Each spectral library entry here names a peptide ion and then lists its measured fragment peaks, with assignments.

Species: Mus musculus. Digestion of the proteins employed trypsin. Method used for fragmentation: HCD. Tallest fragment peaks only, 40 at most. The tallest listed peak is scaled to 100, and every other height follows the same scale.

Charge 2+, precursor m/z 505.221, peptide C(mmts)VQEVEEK
70.0660 / 23
72.0816 / 38 Imm-V
84.0452 / 18 Imm-E-H2O
84.0815 / 22 Imm-K-NH3
86.0972 / 48
101.0716 / 22 Imm-Q
102.0556 / 12 Imm-E
110.0718 / 20
122.0097 / 9 a1+
129.1027 / 28 y1-H2O+
130.0865 / 9 y1-NH3+
136.0759 / 9
147.1130 / 28 y1+
173.0749 / 25
175.1193 / 15
185.1653 / 17
208.0559 / 22
208.0693 / 24
208.0779 / 9
221.0782 / 100 a2+
235.0935 / 8
249.0734 / 13 b2+
258.1454 / 9 y2-H2O+
276.1557 / 14 y2+
288.2034 / 11
303.2972 / 19
335.1930 / 8
372.1834 / 18 y6-H2O++
373.6840 / 16
418.9972 / 17
533.3050 / 12
624.2732 / 17
633.3057 / 17 y5+
662.3487 / 11
743.3576 / 9 y6-H2O+
744.3409 / 29 y6-NH3+
746.3618 / 11
761.3689 / 22 y6+
790.4052 / 8
796.3595 / 17
P(correct): 0.98

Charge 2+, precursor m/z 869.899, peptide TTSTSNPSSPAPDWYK
130.0863 / 7 y1-NH3+
147.1126 / 7 y1+
171.0761 / 6 int(TS-H2O)
175.1079 / 7 a2+
175.1187 / 8
185.0917 / 9 b2-H2O+
189.0868 / 7 int(TS)
203.1023 / 13 b2+
207.7034 / 14
239.1049 / 6
254.1131 / 9
272.1235 / 15 b3-H2O+
303.2919 / 6
310.1752 / 8 y2+
373.1714 / 11 b4-H2O+
424.1832 / 5
442.1930 / 5
460.2033 / 6 b5-H2O+
496.2547 / 9 y3+
539.2106 / 6
556.2364 / 8
557.2170 / 5
574.2767 / 6 y10++
592.2570 / 5 b6+
652.2946 / 5
708.3347 / 40 y5+
750.8439 / 10
779.3733 / 5 y6+
797.8813 / 8
852.4706 / 11
876.4244 / 48 y7+
963.4560 / 18 y8+
1050.4890 / 11 y9+
1129.5275 / 6 y10-H2O+
1147.5400 / 100 y10+
1261.5836 / 14 y11+
1348.6156 / 13 y12+
1449.6682 / 5 y13+
1500.6803 / 8
1536.6941 / 6 y14+
P(correct): 0.99

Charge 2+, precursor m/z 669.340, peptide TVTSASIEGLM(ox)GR
171.0764 / 9 int(TS-H2O)
171.1129 / 9 int(GL)
173.1285 / 100 a2+
175.1190 / 8 y1+
189.0869 / 8 int(TS)
201.1233 / 63 b2+
232.1403 / 9 y2+
242.1134 / 15
284.1604 / 8 b3-H2O+
302.1708 / 17 b3+
329.1455 / 8
359.0283 / 9
361.0264 / 8
371.1921 / 13 b4-H2O+
379.1753 / 9 y3+
424.2189 / 16
442.2293 / 18 b5-H2O+
460.2401 / 21 b5+
485.2823 / 15 y5-CH4SO+
549.2812 / 50 y5+
614.3243 / 19 y6-CH4SO+
619.8193 / 12
620.3109 / 12
678.3234 / 67 y6+
685.3876 / 27
727.4096 / 11 y7-CH4SO+
731.3461 / 8
791.4075 / 32 y7+
814.4412 / 38 y8-CH4SO+
878.4396 / 81 y8+
885.4791 / 15 y9-CH4SO+
899.5197 / 7
908.3503 / 10
949.4770 / 35 y9+
972.5115 / 22 y10-CH4SO+
992.4413 / 12
1036.5084 / 45 y10+
1073.5577 / 45 y11-CH4SO+
1119.5492 / 8 y11-H2O+
1137.5582 / 84 y11+
P(correct): 0.99